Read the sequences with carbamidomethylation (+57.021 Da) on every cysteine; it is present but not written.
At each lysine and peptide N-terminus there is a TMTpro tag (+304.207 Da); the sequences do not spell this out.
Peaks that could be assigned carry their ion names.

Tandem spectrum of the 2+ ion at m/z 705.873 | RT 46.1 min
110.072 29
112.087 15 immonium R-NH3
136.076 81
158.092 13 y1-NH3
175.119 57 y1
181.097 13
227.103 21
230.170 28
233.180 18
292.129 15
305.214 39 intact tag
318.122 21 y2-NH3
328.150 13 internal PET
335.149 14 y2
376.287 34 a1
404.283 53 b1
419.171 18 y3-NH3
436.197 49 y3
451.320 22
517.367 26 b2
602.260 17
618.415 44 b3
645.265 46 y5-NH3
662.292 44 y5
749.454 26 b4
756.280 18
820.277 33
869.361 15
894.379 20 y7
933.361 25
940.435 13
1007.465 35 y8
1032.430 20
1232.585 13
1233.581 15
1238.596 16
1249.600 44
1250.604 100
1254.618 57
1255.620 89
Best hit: VLTMPETCR, probability 99%
PTMs: only the fixed ones
Chemical formula: C53[13C]7H104N14[15N]2O18S2
Monoisotopic mass: 1409.7331 Da
Bonds covered: 7 of 8
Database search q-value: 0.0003
Order taken from the database: P5-E6

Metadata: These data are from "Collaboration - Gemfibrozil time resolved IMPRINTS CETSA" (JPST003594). The sample is from Homo sapiens. Conditions of this sample: strain: PC3; fraction: 12. Digest: trypsin. MS instrument: Q Exactive | fragmentation: HCD.